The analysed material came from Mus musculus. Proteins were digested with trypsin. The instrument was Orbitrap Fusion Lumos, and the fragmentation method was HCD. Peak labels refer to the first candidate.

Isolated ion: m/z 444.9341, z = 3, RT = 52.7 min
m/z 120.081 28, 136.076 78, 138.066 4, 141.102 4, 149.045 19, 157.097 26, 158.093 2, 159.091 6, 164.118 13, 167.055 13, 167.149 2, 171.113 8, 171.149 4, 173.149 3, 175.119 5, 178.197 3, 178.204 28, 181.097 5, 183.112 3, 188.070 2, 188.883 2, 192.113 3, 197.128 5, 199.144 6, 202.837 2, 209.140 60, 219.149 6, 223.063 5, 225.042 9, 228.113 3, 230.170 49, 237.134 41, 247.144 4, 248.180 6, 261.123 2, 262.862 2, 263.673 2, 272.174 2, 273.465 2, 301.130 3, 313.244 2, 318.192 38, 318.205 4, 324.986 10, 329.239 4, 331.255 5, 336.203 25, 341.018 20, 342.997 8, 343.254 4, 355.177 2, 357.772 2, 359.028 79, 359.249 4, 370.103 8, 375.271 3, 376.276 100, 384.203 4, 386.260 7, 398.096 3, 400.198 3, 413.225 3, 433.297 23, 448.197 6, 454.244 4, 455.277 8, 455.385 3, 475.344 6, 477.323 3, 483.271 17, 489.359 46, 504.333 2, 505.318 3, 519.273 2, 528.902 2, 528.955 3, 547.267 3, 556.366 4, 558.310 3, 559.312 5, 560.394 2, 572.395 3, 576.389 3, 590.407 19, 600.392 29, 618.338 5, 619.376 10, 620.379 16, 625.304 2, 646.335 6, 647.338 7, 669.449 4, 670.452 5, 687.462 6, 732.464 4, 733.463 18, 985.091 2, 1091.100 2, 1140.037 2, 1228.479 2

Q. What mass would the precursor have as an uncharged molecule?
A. Neutral mass: 1331.780 Da; formula: (m/z − 1.00728) × 3.

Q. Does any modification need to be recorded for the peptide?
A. Yes, specifically a TMT 6/10/11-plex tag on K9.

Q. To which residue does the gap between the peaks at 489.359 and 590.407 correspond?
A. They sit 101.048 apart, and that matches threonine (T) (residue mass 101.048).

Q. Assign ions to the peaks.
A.
120.081 → Imm-F
136.076 → Imm-Y
171.149 → internal-VV-CO
199.144 → internal-VV
209.140 → a2
219.149 → internal-VF-CO
230.170 → cleaved tag
237.134 → b2
247.144 → internal-VF
261.123 → internal-YP
318.192 → b3-H2O
336.203 → b3
359.249 → y1-NH3
376.276 → y1
455.277 → a4
483.271 → b4
489.359 → y2
572.395 → y3-H2O
590.407 → y3
618.338 → a5
646.335 → b5
669.449 → y4-H2O
687.462 → y4

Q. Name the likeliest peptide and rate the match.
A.
* HVVFYPTLK(+229.16) (prob. 99%)